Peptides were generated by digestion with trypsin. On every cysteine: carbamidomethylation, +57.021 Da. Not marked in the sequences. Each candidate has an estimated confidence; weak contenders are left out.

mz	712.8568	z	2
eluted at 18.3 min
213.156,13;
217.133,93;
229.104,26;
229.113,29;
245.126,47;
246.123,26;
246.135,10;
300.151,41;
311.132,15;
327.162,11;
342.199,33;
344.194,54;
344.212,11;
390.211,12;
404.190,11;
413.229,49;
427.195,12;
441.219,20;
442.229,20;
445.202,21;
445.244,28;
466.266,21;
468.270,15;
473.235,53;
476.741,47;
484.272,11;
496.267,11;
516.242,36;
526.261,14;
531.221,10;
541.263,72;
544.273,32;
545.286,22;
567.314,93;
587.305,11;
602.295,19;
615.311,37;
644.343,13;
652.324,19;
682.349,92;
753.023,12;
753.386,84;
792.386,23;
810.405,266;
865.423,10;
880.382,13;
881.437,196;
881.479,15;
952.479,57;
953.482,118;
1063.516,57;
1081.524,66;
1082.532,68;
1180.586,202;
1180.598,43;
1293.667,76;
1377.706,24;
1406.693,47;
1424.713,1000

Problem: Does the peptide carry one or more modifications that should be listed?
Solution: None.

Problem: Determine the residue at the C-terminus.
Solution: R, arginine.

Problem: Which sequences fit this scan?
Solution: MLVEAAGADTYKR (0.99)

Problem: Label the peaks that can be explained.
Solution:
internal-LV: 213.156
a2: 217.133
b2: 245.126
internal-VEA: 300.151
internal-LVE: 342.199
b3: 344.194
y8 2+: 441.219
a4: 445.244
y3: 466.266
b4: 473.235
y9 2+: 476.741
b5-H2O: 526.261
y10 2+: 541.263
b5: 544.273
y4: 567.314
b6: 615.311
y5: 682.349
y6: 753.386
y7-H2O: 792.386
y7: 810.405
y8: 881.437
y9: 952.479
y10-H2O: 1063.516
y10: 1081.524
y10 iso1: 1082.532
y11: 1180.598
y12: 1293.667
precursor: 1424.713